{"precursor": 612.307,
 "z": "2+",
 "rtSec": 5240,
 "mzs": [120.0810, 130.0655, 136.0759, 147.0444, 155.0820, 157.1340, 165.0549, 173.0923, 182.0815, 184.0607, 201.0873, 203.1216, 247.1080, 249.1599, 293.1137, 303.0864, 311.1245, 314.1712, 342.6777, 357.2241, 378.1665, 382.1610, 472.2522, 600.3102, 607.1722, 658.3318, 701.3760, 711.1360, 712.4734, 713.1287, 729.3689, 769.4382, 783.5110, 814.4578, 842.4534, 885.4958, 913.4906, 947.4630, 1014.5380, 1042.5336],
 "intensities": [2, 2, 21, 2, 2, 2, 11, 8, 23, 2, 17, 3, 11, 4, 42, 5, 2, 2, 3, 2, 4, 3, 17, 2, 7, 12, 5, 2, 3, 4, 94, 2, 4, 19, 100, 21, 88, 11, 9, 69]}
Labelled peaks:
m/z 182.08: y1 +Y
m/z 311.12: y2 +E
m/z 382.16: y3 +A
m/z 357.22: b3 +RTV
m/z 472.25: b4 +D
m/z 658.33: b5 +W
m/z 729.37: b6 +A
m/z 842.45: b7 +L
m/z 913.49: b8 +A
m/z 1042.53: b9 +E
m/z 293.11: y2-H2O
m/z 701.38: a6
m/z 814.46: a7
m/z 885.50: a8
m/z 1014.54: a9
m/z 173.09: internal-AE-CO
m/z 201.09: internal-AE
m/z 314.17: internal-LAE
m/z 136.08: imm(Y)
Top candidate: RTVDWALAEY (0.99)
Modifications: none; Bonds covered: 7 of 9; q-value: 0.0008; Residues whose order the peaks leave open: R1-V3

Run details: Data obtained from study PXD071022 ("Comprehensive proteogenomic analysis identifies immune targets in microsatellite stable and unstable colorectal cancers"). The sample was prepared from Homo sapiens. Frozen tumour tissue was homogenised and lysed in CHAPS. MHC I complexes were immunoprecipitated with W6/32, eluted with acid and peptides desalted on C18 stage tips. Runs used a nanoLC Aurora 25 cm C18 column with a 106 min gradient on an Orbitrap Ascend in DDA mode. Sample details: material: primary tumor tissue (colon); clinical group: colorectal adenocarcinoma; extract: HLA class I peptides (W6/32 immunoprecipitation). Data were acquired on peptides that had not been treated with a protease. Measurements were performed with Orbitrap Ascend as the instrument.